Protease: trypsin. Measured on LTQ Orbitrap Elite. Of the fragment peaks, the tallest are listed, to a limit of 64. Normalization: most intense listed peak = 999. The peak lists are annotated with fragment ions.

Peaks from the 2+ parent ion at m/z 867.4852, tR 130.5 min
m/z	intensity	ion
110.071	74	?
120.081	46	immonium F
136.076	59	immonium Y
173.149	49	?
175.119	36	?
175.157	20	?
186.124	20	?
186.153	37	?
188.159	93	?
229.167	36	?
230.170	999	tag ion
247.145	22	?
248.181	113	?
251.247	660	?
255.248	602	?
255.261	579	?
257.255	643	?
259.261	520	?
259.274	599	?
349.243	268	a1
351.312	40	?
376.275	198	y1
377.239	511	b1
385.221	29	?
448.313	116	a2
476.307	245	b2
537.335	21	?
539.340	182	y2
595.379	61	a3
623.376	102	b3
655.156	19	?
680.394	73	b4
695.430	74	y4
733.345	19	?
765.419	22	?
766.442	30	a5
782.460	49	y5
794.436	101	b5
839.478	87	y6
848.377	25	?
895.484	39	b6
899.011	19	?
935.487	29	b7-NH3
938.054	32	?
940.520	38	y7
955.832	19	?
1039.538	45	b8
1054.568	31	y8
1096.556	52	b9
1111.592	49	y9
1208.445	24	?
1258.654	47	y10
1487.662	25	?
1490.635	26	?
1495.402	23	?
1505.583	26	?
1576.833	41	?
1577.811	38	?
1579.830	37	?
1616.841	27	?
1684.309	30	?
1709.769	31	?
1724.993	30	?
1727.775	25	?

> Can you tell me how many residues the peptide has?
Residue count: 12.

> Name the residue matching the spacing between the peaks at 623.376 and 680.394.
Here the gap is 57.018, a match for glycine (G) with its residue mass of 57.021.

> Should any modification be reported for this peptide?
Yes: a TMT 6/10/11-plex tag on the N-terminus and a TMT 6/10/11-plex tag on K12.

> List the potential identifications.
[+229.1629]-FVFGNTGSGVYK[+229.1629], very high, 99%

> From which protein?
Xanthine dehydrogenase/oxidase (MGAL_10B087144, A0A8B6BWG6), residues 284 to 295.

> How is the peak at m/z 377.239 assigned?
The peak at m/z 377.239 is b1: the first residue (F), charge 1+.

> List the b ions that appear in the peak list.
b1, b2, b3, b4, b5, b6, b8 and b9.

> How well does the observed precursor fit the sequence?
m/z calculated: 867.4850. Resulting error: +0.3 ppm.